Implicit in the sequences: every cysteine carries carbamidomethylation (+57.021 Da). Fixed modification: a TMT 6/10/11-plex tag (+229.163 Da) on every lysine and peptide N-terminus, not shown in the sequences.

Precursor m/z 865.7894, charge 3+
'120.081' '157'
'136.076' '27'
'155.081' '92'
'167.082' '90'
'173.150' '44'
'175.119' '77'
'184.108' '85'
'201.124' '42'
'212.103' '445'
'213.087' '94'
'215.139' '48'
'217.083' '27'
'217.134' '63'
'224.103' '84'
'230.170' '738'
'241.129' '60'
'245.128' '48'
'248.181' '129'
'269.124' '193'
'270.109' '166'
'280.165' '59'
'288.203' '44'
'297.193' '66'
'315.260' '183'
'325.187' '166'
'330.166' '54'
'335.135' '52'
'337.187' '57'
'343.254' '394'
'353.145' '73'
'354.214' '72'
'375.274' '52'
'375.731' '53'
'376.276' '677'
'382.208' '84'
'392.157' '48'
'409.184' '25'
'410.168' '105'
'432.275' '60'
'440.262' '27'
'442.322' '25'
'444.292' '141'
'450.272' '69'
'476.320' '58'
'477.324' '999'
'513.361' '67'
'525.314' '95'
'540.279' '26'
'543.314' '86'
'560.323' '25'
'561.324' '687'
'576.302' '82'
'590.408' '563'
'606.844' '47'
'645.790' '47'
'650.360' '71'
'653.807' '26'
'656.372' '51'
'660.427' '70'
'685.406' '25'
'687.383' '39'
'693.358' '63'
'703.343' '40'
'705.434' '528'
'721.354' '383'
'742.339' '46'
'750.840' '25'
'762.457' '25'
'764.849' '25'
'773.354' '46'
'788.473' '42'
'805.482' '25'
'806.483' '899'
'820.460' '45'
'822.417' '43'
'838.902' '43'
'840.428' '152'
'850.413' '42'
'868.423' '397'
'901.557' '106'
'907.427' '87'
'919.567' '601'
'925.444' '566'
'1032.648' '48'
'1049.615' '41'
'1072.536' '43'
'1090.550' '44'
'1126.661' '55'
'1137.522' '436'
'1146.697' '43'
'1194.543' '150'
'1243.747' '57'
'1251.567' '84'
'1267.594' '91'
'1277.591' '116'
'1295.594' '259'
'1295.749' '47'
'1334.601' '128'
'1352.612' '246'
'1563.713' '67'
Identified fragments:
ion	m/z
y(1) +K	376.276
y(2) +T	477.324
y(3) +I	590.408
y(4) +D	705.434
y(5) +T	806.483
y(6) +L	919.567
y(7) +I	1032.648
y(8) +N	1146.697
y(9) +P	1243.747
b(1) +I	343.254
b(2) +W(diox)	561.324
b(3) +C	721.354
b(4) +F	868.423
b(5) +G	925.444
b(7) +PD	1137.522
b(8) +G	1194.543
b(9) +T	1295.594
b(10) +G	1352.612
b(12) +PN	1563.713
y(5)-H2O	788.473
y(6)-H2O	901.557
b(2)-H2O	543.314
b(3)-H2O	703.343
b(4)-H2O	850.413
b(5)-H2O	907.427
b(9)-H2O	1277.591
b(10)-H2O	1334.601
a(1)	315.260
a(3)	693.358
a(4)	840.428
a(9)	1267.594
internal GP	155.081
internal PN-CO	184.108
internal PN	212.103
internal PD	213.087
internal LT	215.139
internal TD	217.083
internal GPN	269.124
internal GPD	270.109
internal PNI	325.187
internal LTD	330.166
internal GPNI	382.208
immonium F	120.081
tag ion	230.170
Assignment: IW(diox)CFGPDGTGPNILTDITK, fairly high, 90%
Modifications: dioxidation on W2 | Molecular formula: C111[13C]8H185N25[15N]2O35S | Mass error: +0.3 ppm | Explained intensity: 79% | Cleavages seen: 17 of 18 | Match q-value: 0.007 | Protein: Elongation factor 2 (EEF2, P13639) | Taxon: Homo sapiens | Precursor neutral mass: 2594.346 Da | Order taken from the database: P6-D7

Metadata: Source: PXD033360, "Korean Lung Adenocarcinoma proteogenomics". The material is from Homo sapiens. Cleavage enzyme: trypsin. Fragmentation by HCD; spectra measured on Q Exactive.